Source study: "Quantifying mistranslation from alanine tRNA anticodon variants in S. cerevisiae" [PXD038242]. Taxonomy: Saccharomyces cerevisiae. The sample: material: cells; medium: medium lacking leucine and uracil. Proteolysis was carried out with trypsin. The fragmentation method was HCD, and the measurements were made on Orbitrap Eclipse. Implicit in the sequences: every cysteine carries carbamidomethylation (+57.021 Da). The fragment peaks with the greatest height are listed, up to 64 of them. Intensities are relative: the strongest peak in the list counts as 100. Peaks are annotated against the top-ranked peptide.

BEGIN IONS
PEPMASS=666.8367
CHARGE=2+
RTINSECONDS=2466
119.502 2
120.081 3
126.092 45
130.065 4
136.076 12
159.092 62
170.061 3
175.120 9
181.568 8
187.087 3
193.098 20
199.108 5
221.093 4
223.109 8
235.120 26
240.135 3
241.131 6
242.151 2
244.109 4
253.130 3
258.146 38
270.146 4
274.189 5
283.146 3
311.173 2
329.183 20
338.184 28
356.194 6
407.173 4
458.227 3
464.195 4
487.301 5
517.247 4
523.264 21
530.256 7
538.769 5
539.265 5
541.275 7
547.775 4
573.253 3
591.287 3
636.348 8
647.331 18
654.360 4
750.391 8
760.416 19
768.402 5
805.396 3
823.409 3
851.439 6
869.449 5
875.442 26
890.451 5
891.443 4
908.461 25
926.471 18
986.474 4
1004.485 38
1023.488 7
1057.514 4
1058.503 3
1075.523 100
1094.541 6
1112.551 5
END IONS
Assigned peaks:
126.092 immonium K(ac)-NH3
175.120 y1
240.135 b2-H2O
242.151 K[Acetyl]A internal
258.146 b2
274.189 y2
311.173 b3-H2O
329.183 b3
458.227 b4
487.301 y4
573.253 b5
647.331 y5
760.416 y6
875.442 y7
986.474 y8-H2O
1004.485 y8
1057.514 y9-H2O
1058.503 y9-NH3
1075.523 y9
Best match: SK[Acetyl]AEDICNVVR, near certain, 99%
Mods: acetylation on K2; Calculated monoisotopic mass: 1331.6504 Da; Precursor error: +6.4 ppm; Share of listed intensity explained: 47%; Cleavages seen: 8 of 10; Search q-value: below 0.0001; Protein: RNA-binding protein NAB6 (NAB6, Q03735); Position in protein: 664-674; Precursor neutral mass: 1331.659 Da; Order not shown by the fragments: S1-K2, N8-V9